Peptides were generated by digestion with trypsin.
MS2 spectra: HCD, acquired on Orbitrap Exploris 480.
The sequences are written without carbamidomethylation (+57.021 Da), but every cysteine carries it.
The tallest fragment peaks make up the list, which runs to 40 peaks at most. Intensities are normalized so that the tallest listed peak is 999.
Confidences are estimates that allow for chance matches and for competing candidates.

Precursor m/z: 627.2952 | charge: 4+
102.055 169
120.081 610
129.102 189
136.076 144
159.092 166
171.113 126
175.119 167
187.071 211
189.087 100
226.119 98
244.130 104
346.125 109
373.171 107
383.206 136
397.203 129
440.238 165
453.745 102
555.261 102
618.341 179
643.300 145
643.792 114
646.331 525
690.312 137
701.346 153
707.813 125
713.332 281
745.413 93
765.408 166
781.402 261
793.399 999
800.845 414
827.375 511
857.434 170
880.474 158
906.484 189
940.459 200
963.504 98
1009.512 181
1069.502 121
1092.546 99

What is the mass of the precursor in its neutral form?
A neutral mass of 2505.152 Da follows from (m/z − 1.00728) × 4.

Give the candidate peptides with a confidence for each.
{"ARPTYGFLGEESEEINGTDGAHR": 0.99}

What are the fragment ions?
793.399 b7 | 120.081 F immonium | 646.331 b6 | 827.375 y8 | 800.845 y15^2+ | 713.332 y7 | 187.071 internal GE | 940.459 y9 | 906.484 b8 | 102.055 E immonium | 175.119 y1 | 765.408 a7 | 440.238 y4 | 136.076 Y immonium | 397.203 b7^2+ | 171.113 internal LG | 707.813 y13^2+ | 1069.502 y10 | 346.125 internal EES | 555.261 y5 | 453.745 b8^2+ | 1092.546 b10 | 963.504 b9
Another precursor seems to contribute: DKEVYGICLR [z=2] - 244.130 b2 | 373.171 b3 | 618.341 y5 | 781.402 y6 | 880.474 y7 | 1009.512 y8